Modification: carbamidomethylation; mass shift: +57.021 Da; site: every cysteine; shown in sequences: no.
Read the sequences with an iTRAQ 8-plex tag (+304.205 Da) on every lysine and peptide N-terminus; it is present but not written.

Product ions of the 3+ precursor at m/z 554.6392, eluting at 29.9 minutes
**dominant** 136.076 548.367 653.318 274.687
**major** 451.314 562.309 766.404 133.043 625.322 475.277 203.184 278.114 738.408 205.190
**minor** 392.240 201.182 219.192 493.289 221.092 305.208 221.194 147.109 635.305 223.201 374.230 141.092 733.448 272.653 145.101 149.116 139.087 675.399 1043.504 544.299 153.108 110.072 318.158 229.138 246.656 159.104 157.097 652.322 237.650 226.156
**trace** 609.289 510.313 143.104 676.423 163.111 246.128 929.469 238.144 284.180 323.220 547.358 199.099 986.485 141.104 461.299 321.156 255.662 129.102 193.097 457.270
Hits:
1. STCIYGGAPK - 0.99
PTMs: only the fixed ones
Monoisotopic mass: 1660.9068 Da
Explained intensity: 65%
Fragment annotation:
immonium C(cam) 133.04
immonium Y 136.08
internal YG-CO 193.10
internal YG 221.09
y2^2 274.69
internal YGG 278.11
whole tag 305.21
b1 392.24
y1 451.31
b2-H2O 475.28
b2 493.29
y2 548.37
a3 625.32
b3-H2O 635.31
b3 653.32
y4 676.42
y5 733.45
a4 738.41
b4 766.40
b5 929.47
b6 986.49
b7 1043.50

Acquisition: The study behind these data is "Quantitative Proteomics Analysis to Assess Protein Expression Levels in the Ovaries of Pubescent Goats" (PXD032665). The sample material stems from Capra hircus. Recorded for this sample: strain: Anhui white goat; material: ovary; itraq mix: prepubertal and pubertal ovaries. Protease for the digest: trypsin. Acquisition instrument: Q Exactive HF.